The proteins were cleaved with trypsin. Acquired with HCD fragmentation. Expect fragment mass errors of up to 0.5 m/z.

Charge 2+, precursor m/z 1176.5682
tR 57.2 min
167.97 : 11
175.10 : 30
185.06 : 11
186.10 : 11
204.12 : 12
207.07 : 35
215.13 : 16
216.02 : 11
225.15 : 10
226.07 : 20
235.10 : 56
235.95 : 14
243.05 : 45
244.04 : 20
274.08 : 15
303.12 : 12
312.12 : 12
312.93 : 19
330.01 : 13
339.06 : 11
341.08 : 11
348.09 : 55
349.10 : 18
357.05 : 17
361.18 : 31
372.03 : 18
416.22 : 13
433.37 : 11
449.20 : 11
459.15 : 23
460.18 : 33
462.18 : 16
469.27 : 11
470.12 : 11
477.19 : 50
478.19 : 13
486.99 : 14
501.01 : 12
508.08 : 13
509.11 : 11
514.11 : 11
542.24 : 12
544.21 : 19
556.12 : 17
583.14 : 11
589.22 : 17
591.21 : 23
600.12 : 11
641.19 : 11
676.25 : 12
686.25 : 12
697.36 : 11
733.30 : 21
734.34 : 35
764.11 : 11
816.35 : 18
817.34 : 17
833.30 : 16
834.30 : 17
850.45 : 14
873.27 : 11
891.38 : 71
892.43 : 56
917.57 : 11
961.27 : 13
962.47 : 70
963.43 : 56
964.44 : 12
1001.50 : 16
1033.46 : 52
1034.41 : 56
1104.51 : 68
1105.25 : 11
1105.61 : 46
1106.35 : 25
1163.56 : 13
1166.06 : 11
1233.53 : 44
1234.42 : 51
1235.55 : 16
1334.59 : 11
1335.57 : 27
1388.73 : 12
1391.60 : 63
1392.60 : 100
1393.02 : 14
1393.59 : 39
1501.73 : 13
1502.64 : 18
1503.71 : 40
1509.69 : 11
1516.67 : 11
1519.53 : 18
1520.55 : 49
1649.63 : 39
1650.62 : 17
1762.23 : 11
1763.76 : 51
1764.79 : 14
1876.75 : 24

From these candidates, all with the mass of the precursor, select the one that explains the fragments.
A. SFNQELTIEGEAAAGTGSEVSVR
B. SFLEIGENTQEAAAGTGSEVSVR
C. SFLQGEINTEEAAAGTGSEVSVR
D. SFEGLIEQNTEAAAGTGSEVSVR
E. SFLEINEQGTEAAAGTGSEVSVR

Chosen: E (SFLEINEQGTEAAAGTGSEVSVR). Counting the matched b and y ions gives 18 for A, 17 for B, 17 for C, 16 for D and 22 for E.

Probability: 99%
Labelled peaks: y1 = 175.10 | y2 = 274.08 | y3 = 361.18 | y4 = 460.18 | y5 = 589.22 | y6 = 676.25 | y7 = 733.30 | y8 = 834.30 | y9 = 891.38 | y10 = 962.47 | y11 = 1033.46 | y12 = 1104.51 | y13 = 1233.53 | y14 = 1334.59 | y15 = 1391.60 | y16 = 1519.53 | b2 = 235.10 | b3 = 348.09 | b4 = 477.19 | b7 = 833.30 | b8 = 961.27 | b18 = 1763.76 | y16-NH3 = 1502.64 | b4-H2O = 459.15 | b6-H2O = 686.25 | b9-NH3 = 1001.50 | a2 = 207.07 | a4 = 449.20 | b7-NH3 or y8-H2O = 816.35 | b4 iso1 = 478.19 | b18 iso1 = 1764.79